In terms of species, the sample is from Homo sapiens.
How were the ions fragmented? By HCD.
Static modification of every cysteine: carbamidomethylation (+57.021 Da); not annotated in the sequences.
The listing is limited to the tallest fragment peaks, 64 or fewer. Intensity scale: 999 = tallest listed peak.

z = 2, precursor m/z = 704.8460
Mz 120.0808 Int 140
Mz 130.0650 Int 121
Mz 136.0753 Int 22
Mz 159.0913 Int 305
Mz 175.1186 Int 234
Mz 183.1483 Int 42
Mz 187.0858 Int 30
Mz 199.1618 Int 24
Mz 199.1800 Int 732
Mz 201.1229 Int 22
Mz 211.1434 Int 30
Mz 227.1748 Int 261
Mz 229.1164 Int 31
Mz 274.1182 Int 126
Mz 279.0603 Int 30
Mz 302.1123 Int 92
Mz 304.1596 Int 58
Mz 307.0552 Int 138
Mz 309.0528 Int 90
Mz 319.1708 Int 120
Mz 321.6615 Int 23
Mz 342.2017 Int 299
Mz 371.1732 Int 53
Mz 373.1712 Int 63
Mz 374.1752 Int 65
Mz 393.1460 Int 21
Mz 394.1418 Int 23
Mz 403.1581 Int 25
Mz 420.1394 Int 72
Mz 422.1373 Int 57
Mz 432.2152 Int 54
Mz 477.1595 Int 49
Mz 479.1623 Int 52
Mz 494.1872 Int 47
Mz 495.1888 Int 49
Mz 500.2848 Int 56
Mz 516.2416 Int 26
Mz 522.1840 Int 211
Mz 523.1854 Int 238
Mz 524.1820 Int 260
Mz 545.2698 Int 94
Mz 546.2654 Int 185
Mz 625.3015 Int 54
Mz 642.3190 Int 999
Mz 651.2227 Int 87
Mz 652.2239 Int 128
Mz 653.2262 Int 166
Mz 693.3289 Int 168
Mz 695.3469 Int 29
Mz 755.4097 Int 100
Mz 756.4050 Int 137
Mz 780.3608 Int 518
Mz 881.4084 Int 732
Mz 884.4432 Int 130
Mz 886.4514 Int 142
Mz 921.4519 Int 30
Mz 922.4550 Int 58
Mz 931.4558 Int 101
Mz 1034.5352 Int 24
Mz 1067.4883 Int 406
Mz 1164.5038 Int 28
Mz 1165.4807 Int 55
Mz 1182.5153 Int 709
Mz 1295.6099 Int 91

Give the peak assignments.
120.0808 immonium F
159.0913 immonium W
175.1186 y1
199.1800 a2
201.1229 internal-LD-CO
227.1748 b2
229.1164 internal-LD
274.1182 internal-DW-CO
302.1123 internal-DW
304.1596 y2
342.2017 b3
403.1581 internal-DWT
432.2152 y3
516.2416 internal-LDWT
546.2654 y4
693.3289 y5
780.3608 y6
881.4084 y7
1067.4883 y8
1164.5038 y9-H2O
1165.4807 y9-NH3
1182.5153 y9
1295.6099 y10

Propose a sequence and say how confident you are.
ILDWTSFNQER [99%]

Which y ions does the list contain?
y1, y2, y3, y4, y5, y6, y7, y8, y9 and y10.